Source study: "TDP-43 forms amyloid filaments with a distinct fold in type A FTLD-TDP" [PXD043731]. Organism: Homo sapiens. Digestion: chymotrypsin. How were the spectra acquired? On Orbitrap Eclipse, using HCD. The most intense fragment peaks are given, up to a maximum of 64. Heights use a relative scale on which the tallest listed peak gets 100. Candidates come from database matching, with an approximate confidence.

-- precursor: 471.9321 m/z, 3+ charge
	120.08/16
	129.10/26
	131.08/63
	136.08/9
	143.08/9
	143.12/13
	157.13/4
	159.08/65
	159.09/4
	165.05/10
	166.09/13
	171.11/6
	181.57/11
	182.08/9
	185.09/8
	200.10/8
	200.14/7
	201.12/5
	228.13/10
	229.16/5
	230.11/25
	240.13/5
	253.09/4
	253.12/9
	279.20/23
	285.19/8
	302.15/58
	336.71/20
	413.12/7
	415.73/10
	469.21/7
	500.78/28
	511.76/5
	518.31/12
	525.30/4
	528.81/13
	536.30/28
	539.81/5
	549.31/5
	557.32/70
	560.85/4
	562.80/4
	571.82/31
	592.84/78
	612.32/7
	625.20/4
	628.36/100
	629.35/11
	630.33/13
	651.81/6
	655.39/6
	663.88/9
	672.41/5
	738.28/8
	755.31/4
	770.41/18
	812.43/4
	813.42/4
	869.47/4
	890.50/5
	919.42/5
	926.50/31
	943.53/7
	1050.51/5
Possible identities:
1. SAAAGIGVDDLRRL	high, 99%
Elemental formula: C59H104N20O20
Precursor mass error: +0.6 ppm
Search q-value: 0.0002
Protein match: Mothers against decapentaplegic homolog 4 (SMAD4, Q13485)
Position in protein: 485-498
Organism: Homo sapiens
Observed mass: 1412.774 Da
Residues whose order the peaks leave open: G7-D9, L11-L14
Peak labels:
  131.08 a2
  143.08 internal-AA
  143.12 internal-GI-CO
  159.08 b2
  171.11 internal-GI
  200.10 internal-AAG
  228.13 internal-GIG
  230.11 b3
  279.20 y4²⁺
  336.71 y5²⁺
  528.81 y9²⁺
  557.32 y10²⁺
  592.84 y11²⁺
  628.36 y12²⁺
  655.39 y5-NH3
  663.88 y13²⁺
  672.41 y5
  770.41 y6-NH3
  926.50 y8-NH3
  943.53 y8